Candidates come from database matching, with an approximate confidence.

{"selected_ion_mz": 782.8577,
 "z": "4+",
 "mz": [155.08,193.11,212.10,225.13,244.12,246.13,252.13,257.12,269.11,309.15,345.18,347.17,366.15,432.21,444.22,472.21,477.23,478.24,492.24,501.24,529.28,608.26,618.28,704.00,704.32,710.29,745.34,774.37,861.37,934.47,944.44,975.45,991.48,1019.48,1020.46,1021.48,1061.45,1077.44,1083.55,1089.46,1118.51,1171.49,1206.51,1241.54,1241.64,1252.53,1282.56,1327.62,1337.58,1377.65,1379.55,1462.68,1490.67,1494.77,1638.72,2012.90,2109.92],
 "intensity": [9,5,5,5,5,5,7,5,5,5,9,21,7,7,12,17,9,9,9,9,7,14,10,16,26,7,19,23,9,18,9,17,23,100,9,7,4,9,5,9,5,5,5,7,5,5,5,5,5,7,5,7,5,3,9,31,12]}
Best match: TSRPSSTGSTGPPGGYPNGEGYYLHMESNK - good
Calculated mass: 3127.3941 Da
Precursor error: +2.4 ppm
Cleavages seen: 13 of 29
Order not fixed by the main ion series: T1-R3, P4-S5, S6-T7, S9-G11, P13-G15, P17-E20, G21-Y22, Y23-L24, E27-K30
Peak assignments: {"1019.48": "b11", "2012.90": "y18", "991.48": "a11", "774.37": "b8", "745.34": "y6", "472.21": "PPGGY internal", "704.00": "y19 3+", "608.26": "y5", "2109.92": "y19", "155.08": "GP internal", "345.18": "b3", "477.23": "y4", "501.24": "b11-H2O 2+", "1638.72": "y14", "944.44": "b20 2+", "252.13": "GPP internal", "529.28": "b5", "1021.48": "y8", "1241.54": "y10", "1462.68": "a16", "244.12": "y2-NH3", "309.15": "GPPG internal", "1206.51": "y23 2+", "1252.53": "b25-NH3 2+", "1327.62": "b15", "1490.67": "b16"}

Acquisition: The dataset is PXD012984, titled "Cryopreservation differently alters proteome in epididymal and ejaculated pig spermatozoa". Species of origin: Sus scrofa domesticus. Conditions of this sample: material: spermatozoa. The digestion used trypsin. For these measurements the instrument was TripleTOF 5600.